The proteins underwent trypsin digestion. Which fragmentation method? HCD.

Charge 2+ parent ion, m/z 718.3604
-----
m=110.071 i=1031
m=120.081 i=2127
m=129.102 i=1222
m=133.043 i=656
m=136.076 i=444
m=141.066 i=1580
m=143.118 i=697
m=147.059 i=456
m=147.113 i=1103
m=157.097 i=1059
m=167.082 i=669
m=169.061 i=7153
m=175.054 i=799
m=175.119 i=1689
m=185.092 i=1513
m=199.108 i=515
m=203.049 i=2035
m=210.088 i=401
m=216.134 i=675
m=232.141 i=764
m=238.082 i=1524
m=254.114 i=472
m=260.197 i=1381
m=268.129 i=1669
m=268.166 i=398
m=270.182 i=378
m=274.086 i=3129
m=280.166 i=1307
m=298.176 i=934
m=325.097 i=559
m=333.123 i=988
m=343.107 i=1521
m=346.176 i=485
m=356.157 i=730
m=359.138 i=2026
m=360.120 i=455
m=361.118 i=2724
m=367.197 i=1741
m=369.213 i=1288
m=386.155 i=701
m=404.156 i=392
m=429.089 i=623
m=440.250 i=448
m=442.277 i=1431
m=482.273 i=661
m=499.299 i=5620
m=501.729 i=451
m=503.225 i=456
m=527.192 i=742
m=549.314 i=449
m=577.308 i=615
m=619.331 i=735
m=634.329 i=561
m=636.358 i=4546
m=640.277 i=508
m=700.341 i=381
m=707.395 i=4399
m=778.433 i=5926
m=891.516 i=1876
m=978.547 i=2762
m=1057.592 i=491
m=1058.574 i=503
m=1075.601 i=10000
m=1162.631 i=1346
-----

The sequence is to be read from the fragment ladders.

The precursor sits at m/z 718.3604 with charge 2+, so the neutral mass is 1434.706 Da.

y series, C-terminal end first, starting from the mass of water plus a proton (19.018):
y1 175.119: +156.101 = R
y2 232.141: +57.022 = G
y4 442.277: +210.136 = a mass that would fit L/I + P
y5 499.299: +57.022 = G
y6 636.358: +137.059 = H
y7 707.395: +71.037 = A
y8 778.433: +71.038 = A
y9 891.516: +113.083 = L/I
y10 978.547: +87.031 = S
y11 1075.601: +97.054 = P
y12 1162.631: +87.030 = S
Last y ion to whole peptide (MH+): 273.08 = unidentified residues

b ladder as read from the N-terminus, with a proton (1.007) as the base:
b ion 203.049: +202.042 = a mass that would fit D + S
b ion 274.086: +71.037 = A
b ion 361.118: +87.032 = S

Reading, N- to C-terminus: <gap 202.042>ASPSLAAHG<gap 210.136>GR (unresolved stretches are given as masses). I and L are not distinguished.

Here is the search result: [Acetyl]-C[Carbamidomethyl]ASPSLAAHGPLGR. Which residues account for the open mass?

202.042 Da is [Acetyl]-C[Carbamidomethyl], whose residues add up to 202.041.
210.136 Da is PL, whose residues add up to 210.137.
Total: 1434.704 Da calculated, 1434.706 Da from the precursor.

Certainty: firm
Fragment ions: y1 = 175.119 | y2 = 232.141 | y4 = 442.277 | y5 = 499.299 | y6 = 636.358 | y7 = 707.395 | y8 = 778.433 | y9 = 891.516 | y10 = 978.547 | y11 = 1075.601 | y12 = 1162.631 | b1 = 203.049 | b2 = 274.086 | b3 = 361.118 | y5-NH3 = 482.273 | y6-NH3 = 619.331 | y11-H2O = 1057.592 | y11-NH3 = 1058.574 | b3-H2O = 343.107 | b5-H2O = 527.192 | b6-H2O = 640.277 | a1 = 175.054 | a3 = 333.123 | int SP-CO = 157.097 | int SP-H2O = 167.082 | int SP = 185.092 | int GPL = 268.166 | int PSL-H2O = 280.166 | int PSL = 298.176 | int PSLA = 369.213 | int PSLAA = 440.250 | int PSLAAH = 577.308 | imm(H) = 110.071 | imm(C(cam)) = 133.043